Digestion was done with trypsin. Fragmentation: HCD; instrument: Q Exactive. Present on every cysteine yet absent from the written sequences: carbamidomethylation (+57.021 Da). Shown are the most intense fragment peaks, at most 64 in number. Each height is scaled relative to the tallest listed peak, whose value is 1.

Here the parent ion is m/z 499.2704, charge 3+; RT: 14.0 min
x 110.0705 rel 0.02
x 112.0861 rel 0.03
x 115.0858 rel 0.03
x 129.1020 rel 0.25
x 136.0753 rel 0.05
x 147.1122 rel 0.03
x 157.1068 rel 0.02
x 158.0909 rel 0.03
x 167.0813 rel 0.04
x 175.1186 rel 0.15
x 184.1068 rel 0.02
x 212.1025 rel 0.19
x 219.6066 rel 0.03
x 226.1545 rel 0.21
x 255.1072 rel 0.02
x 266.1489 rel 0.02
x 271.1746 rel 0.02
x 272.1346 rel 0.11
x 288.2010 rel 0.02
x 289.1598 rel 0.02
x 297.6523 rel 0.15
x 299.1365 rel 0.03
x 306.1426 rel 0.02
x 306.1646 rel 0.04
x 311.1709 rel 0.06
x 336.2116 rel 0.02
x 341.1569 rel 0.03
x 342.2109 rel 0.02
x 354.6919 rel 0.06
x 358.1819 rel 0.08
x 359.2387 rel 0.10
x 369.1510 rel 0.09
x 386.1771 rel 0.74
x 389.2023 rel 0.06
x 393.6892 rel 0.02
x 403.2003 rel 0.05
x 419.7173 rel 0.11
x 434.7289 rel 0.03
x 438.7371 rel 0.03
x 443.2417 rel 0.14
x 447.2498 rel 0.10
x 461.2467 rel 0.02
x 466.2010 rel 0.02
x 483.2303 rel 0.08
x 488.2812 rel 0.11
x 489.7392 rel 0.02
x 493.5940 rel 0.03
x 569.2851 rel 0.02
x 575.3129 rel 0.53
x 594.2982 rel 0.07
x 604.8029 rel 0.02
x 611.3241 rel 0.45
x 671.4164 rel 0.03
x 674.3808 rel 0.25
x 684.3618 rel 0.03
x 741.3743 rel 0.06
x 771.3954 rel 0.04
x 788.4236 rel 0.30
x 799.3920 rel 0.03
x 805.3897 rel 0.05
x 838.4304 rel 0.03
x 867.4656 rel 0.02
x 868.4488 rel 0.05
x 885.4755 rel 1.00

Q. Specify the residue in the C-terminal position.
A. Arginine, R.

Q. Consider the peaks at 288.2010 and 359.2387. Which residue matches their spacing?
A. The match is alanine (A): gap 71.0377, residue mass 71.0371.

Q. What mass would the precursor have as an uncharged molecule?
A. Evaluating 3 × (m/z − 1.00728) gives 1494.789 Da.

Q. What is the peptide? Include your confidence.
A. RDNPKPNVSEALR
Confidence in the match: high

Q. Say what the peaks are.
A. 112.0861 -> immonium R-NH3, 157.1068 -> y_1-H2O, 158.0909 -> y_1-NH3, 175.1186 -> y_1, 184.1068 -> int(NP-CO), 212.1025 -> int(NP), 226.1545 -> int(PK), 255.1072 -> b_2-NH3, 271.1746 -> y_2-NH3, 272.1346 -> b_2, 288.2010 -> y_2, 297.6523 -> b_5-NH3^2, 306.1646 -> b_5^2, 311.1709 -> int(PNV), 342.2109 -> y_3-NH3, 354.6919 -> b_6^2, 358.1819 -> a_3, 359.2387 -> y_3, 369.1510 -> b_3-NH3, 386.1771 -> b_3, 403.2003 -> b_7-NH3^2, 434.7289 -> y_8-NH3^2, 443.2417 -> y_8^2, 461.2467 -> b_8^2, 466.2010 -> b_4-NH3, 483.2303 -> b_4, 488.2812 -> y_4, 493.5940 -> parent-NH3^3, 569.2851 -> b_10^2, 575.3129 -> y_5, 594.2982 -> b_5-NH3, 604.8029 -> b_11^2, 611.3241 -> b_5, 674.3808 -> y_6, 771.3954 -> y_7-NH3, 788.4236 -> y_7, 805.3897 -> b_7-NH3, 867.4656 -> y_8-H2O, 868.4488 -> y_8-NH3, 885.4755 -> y_8